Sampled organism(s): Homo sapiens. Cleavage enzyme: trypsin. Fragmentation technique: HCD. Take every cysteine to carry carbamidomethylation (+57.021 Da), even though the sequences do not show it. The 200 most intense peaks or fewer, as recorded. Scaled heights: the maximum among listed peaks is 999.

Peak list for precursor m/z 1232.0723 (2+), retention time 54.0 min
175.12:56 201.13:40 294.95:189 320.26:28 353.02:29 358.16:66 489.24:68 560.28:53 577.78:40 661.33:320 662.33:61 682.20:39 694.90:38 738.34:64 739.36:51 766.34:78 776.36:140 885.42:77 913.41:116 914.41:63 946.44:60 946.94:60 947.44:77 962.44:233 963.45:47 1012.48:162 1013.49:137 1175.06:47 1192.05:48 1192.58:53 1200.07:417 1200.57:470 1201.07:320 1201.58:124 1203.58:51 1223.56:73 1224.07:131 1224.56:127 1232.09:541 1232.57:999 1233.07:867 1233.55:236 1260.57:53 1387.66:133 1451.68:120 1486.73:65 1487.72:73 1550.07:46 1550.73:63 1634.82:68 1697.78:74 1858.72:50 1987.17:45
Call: DLEVDGHFVTM[Oxidation]QIWDTAGQER
Match confidence: 99%
PTMs: oxidation on M11 | Monoisotopic mass: 2462.1172 Da | Share of listed intensity explained: 65% | Bonds covered: 12 of 20 | Stretches of unproven order: D1-E3, V4-D5, G6-H7, T10-M11, Q12-I13, G18-E20
Fragment matches:
175.12,y1
489.24,y4
560.28,y5
661.33,y6
776.36,y7
962.44,y8
1203.58,y10
1451.68,y12
1550.73,y13
1697.78,y14
946.44,y16²⁺
358.16,b3
766.34,b7
913.41,b8
1012.48,b9
1260.57,b11
1387.66,y12-CH4SO
1486.73,y13-CH4SO
201.13,a2
738.34,a7
1232.57,a11
1200.07,precursor-CH4SO²⁺
1223.56,precursor-NH3²⁺
662.33,y6+i
914.41,b8+i
946.94,y16²⁺+i
947.44,y16²⁺+2i
963.45,y8+i
1013.49,b9+i
1200.57,precursor-CH4SO²⁺+i
1201.07,precursor-CH4SO²⁺+2i
1224.07,precursor-NH3²⁺+i
1224.56,precursor-NH3²⁺+2i